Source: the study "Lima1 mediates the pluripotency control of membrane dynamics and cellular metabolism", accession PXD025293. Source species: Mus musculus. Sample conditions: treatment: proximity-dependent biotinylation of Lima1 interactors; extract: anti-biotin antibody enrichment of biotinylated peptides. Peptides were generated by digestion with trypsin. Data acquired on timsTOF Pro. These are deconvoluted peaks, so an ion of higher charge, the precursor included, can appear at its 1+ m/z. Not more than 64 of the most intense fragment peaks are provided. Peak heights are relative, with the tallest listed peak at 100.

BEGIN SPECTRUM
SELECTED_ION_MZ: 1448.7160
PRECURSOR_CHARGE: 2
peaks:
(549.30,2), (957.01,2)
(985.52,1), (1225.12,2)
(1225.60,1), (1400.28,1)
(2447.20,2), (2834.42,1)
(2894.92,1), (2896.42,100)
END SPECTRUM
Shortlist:
* YHLM(ox)PIITPAYPQQNSTYNVSVSTR - 0.60
Observed mass: 2895.417 Da
Peaks accounted for: y5 (549.30), b8 (985.52), parent (2896.42)